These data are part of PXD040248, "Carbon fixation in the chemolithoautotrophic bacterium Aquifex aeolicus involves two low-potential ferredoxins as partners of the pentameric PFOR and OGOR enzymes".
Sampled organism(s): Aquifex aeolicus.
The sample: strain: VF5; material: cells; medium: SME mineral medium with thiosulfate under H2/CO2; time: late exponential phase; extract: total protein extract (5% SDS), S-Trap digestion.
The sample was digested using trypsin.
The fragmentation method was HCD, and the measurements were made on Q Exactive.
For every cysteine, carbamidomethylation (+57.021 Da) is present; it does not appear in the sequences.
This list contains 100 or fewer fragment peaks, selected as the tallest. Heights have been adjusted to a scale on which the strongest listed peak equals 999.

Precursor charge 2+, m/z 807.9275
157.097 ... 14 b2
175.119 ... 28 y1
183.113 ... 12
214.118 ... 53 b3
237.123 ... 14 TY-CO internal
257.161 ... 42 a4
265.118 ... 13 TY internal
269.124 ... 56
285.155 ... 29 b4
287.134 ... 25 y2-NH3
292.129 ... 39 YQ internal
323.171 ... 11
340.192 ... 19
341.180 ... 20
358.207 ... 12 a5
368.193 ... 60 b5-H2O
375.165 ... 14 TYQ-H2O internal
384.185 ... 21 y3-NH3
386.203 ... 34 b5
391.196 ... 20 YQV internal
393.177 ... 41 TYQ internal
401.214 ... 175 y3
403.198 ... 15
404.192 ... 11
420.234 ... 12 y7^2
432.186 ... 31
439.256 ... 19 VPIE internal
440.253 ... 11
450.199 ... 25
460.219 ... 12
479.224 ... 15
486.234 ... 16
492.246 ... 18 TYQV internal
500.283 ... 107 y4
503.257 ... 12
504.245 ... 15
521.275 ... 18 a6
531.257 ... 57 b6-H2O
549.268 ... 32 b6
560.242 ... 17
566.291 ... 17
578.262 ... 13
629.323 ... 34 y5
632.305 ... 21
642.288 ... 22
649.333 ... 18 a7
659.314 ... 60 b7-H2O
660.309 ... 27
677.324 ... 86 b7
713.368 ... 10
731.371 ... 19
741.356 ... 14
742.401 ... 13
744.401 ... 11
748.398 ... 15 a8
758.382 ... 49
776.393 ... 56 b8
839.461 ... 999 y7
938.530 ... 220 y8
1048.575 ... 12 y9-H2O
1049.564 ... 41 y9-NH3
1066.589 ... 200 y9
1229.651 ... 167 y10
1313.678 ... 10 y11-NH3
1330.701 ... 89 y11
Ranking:
  VGGATYQVPIEVPER [firm, 99%]
Mods: none | Monoisotopic mass: 1613.8413 Da | Backbone bonds with an ion: 11 of 14 | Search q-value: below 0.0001 | Measured neutral mass: 1613.840 Da | Stretches of unproven order: V1-G2, P9-I10, P13-E14